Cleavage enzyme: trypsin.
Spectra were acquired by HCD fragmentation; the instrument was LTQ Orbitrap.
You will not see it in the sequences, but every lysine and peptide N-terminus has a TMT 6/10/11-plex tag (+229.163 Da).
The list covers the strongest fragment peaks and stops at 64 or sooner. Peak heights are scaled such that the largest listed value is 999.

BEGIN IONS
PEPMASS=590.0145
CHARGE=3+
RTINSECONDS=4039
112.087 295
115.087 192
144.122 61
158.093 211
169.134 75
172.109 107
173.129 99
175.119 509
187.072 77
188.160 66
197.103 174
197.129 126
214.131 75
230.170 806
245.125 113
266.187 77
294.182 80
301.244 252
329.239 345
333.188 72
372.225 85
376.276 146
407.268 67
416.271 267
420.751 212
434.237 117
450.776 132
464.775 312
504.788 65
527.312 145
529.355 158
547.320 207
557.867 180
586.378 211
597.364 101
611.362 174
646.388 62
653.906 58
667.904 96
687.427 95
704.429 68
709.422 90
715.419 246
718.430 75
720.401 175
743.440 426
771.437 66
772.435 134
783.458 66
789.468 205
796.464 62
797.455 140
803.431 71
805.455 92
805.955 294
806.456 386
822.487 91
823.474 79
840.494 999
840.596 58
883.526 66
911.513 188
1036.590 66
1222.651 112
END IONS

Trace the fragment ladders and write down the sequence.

For the precursor at m/z 590.0145 in charge state 3+, the neutral mass is 1767.022 Da.

The y series goes from the C-terminus, and its starting value is water plus a proton (19.018):
y1 175.119: +156.101 = R
y3 333.188: +158.069 = tentatively A + S, or G + T, order unknown
y4 434.237: +101.049 = T
y5 547.320: +113.083 = L/I
y6 646.388: +99.068 = V
y7 743.440: +97.052 = P
y8 840.494: +97.054 = P
From the last y ion up to MH+: 927.53 = residues left unassigned

b series, N-terminal residue first, counted from a proton (1.007):
b1 329.239: +328.232 = V with the terminal +229.16
b2 416.271: +87.032 = S
b3 529.355: +113.084 = L/I
b4 586.378: +57.023 = G
b5 715.419: +129.041 = E
b6 772.435: +57.016 = G

Given the precursor mass, the b ion at 772.435 and the y ion at 840.494 break bonds that are 156.11 apart: R

That gives VSLGEGRPPVLT(158.069 Da)R; these steps do not settle the rest. L = Leu or Ile.

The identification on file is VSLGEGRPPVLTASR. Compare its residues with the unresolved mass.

158.069 = AS (calculated 158.069)
The peptide's calculated mass is 1767.021 Da.

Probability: 99%
Fragment annotation: y1 175.119; y3 333.188; y4 434.237; y5 547.320; y6 646.388; y7 743.440; y7 2+ 372.225; y8 840.494; y8 2+ 420.751; y10 2+ 527.312; y14 2+ 720.401; b1 329.239; b2 416.271; b3 529.355; b4 586.378; b5 715.419; b6 772.435; b7 2+ 464.775; b10 2+ 611.362; b11 2+ 667.904; b12 2+ 718.430; b14 2+ 797.455; y1-NH3 158.093; y2-NH3 245.125; y8-H2O 822.487; y8-NH3 823.474; y10-NH3 1036.590; y12-NH3 1222.651; b7-NH3 911.513; b8-NH3 2+ 504.788; b12-H2O 2+ 709.422; a1 301.244; a5 687.427; int PV-CO 169.134; int GE 187.072; int PV 197.129; int GR 214.131; int PPV 294.182; int PPVL 407.268; imm R-NH3 112.087; whole tag 230.170